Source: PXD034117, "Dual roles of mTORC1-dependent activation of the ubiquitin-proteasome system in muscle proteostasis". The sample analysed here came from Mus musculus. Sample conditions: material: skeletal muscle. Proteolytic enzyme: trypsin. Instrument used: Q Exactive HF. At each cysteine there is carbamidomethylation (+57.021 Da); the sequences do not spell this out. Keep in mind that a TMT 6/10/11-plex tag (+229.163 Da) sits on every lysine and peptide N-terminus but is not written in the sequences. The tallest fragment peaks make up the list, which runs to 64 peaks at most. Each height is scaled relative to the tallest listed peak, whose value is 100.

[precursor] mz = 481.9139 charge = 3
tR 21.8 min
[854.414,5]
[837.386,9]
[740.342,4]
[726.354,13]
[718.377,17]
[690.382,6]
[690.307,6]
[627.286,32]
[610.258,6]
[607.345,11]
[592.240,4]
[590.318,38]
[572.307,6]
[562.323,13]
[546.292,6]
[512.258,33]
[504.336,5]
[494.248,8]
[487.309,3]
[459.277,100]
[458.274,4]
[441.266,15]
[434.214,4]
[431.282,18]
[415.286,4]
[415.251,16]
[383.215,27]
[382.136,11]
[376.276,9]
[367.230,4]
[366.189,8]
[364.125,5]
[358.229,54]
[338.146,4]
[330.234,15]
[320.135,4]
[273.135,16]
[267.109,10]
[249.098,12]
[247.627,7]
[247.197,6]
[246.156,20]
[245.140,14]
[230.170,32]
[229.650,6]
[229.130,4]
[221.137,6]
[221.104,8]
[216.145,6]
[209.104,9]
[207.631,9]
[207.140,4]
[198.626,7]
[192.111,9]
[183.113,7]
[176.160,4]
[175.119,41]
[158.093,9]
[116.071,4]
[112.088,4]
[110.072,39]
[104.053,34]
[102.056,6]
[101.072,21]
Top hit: QTMQVDEHAR
ID confidence: 0.99
Close rivals: none close
Mods: only the fixed ones; Elemental formula: C56[13C]4H99N18[15N]O20S; Precursor error: +4.1 ppm; Intensity explained: 80%; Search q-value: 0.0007; Organism: Mus musculus; Observed mass: 1442.720 Da; Order not fixed by the main ion series: none
Ion assignments: 101.072 Imm-Q, 102.056 Imm-E, 104.053 Imm-M, 110.072 Imm-H, 112.088 Imm-R-NH3, 158.093 y1-NH3, 175.119 y1, 192.111 y3 2+, 209.104 internal-HA, 229.130 y2-NH3, 230.170 tag ion, 246.156 y2, 247.627 y4-H2O 2+, 249.098 internal-EH-H2O, 267.109 internal-EH, 320.135 internal-EHA-H2O, 330.234 a1, 338.146 internal-EHA, 358.229 b1, 364.125 internal-DEH-H2O, 366.189 y3-NH3, 382.136 internal-DEH, 383.215 y3, 431.282 a2, 441.266 b2-H2O, 459.277 b2, 494.248 y4-H2O, 512.258 y4, 562.323 a3, 572.307 b3-H2O, 590.318 b3, 610.258 y5-NH3, 627.286 y5, 690.382 a4, 718.377 b4, 726.354 y6, 837.386 y7-NH3, 854.414 y7